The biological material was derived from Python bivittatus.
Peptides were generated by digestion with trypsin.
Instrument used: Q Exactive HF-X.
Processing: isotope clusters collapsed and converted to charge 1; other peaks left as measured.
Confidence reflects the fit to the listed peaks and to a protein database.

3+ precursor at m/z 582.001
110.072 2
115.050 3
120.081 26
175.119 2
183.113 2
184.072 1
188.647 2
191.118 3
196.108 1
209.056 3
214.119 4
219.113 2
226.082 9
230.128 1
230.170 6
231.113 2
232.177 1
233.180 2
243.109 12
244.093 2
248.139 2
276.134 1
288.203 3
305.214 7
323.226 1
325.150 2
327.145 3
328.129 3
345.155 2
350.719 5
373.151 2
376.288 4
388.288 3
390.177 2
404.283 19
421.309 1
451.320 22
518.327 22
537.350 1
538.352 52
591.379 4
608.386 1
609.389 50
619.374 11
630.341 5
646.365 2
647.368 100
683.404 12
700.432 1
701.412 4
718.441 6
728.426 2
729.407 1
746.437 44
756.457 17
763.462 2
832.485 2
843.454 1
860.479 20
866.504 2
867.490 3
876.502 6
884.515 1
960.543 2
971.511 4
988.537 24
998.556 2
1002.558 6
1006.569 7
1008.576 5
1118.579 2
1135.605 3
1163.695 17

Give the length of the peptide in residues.
It contains 10 residues.

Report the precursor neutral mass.
The value is 1742.981 Da, the product of (m/z − 1.00728) and 3.

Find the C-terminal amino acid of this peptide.
Lysine [K].

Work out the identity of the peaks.
| m/z | ion |
|---|---|
| 120.081 | imm F |
| 191.118 | int. FA-CO |
| 214.119 | int. VN |
| 219.113 | int. FA |
| 226.082 | int. NE-H2O |
| 243.109 | int. NQ |
| 244.093 | int. NE |
| 248.139 | int. QF-CO |
| 276.134 | int. QF |
| 305.214 | intact tag |
| 376.288 | a1 |
| 390.177 | int. NQF |
| 404.283 | b1 |
| 451.320 | y1 |
| 518.327 | b2 |
| 538.352 | y2 |
| 591.379 | y3-H2O |
| 609.389 | y3 |
| 619.374 | a3 |
| 630.341 | b3-NH3 |
| 647.368 | b3 |
| 718.441 | a4 |
| 728.426 | b4-H2O |
| 729.407 | b4-NH3 |
| 746.437 | b4 |
| 756.457 | y4 |
| 832.485 | a5 |
| 843.454 | b5-NH3 |
| 860.479 | b5 |
| 866.504 | y5-H2O |
| 867.490 | y5-NH3 |
| 884.515 | y5 |
| 960.543 | a6 |
| 971.511 | b6-NH3 |
| 988.537 | b6 |
| 998.556 | y6 |
| 1118.579 | b7-NH3 |
| 1135.605 | b7 |

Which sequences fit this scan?
[TMTpro]-VNEVNQFASK[TMTpro], very strong